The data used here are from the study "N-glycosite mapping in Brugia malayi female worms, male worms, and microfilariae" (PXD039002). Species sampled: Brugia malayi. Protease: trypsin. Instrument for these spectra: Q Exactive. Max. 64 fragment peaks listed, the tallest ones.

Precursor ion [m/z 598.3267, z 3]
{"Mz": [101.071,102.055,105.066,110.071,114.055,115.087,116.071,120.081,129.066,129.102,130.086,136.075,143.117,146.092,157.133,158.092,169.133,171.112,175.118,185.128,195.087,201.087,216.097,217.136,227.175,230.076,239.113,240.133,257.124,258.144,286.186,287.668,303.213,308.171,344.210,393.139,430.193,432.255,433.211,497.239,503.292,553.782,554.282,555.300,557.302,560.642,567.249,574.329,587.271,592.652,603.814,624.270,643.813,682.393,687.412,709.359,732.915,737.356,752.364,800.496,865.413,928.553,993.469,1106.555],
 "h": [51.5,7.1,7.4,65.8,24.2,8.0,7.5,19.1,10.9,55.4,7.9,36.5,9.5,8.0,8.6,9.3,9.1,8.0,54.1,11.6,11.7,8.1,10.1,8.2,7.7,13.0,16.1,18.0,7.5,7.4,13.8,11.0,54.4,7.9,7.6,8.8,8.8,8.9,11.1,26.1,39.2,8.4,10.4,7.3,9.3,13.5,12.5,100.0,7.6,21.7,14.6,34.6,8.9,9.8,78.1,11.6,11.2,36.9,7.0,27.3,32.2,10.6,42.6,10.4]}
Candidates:
- (ac)-ASQTHGIQQLLAAEKR	99%
Formula: C76H129N25O25
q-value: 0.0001
Neutral mass: 1791.958 Da
Order taken from the database: none
Peak annotations: immonium Q at 101.071 | immonium E at 102.055 | immonium H at 110.071 | b1 at 114.055 | int(GI-CO) at 143.117 | int(LA-CO) at 157.133 | y1-NH3 at 158.092 | int(GI) at 171.112 | y1 at 175.118 | int(LA) at 185.128 | int(HG) at 195.087 | b2 at 201.087 | int(SQ) at 216.097 | int(LL) at 227.175 | int(TH) at 239.113 | int(EK-H2O) at 240.133 | int(QQ) at 257.124 | int(EK) at 258.144 | y2-NH3 at 286.186 | y5^2 at 287.668 | y2 at 303.213 | int(HGI) at 308.171 | y6^2 at 344.210 | b4 at 430.193 | y3 at 432.255 | b8^2 at 433.211 | b9^2 at 497.239 | y4 at 503.292 | b10^2 at 553.782 | b10^2 13C at 554.282 | y5-NH3 at 557.302 | y15^3 at 560.642 | b5 at 567.249 | y5 at 574.329 | precursor-NH3^3 at 592.652 | b6 at 624.270 | y12^2 at 682.393 | y6 at 687.412 | a7 at 709.359 | y13^2 at 732.915 | b7 at 737.356 | y7 at 800.496 | b8 at 865.413 | y8 at 928.553 | b9 at 993.469 | b10 at 1106.555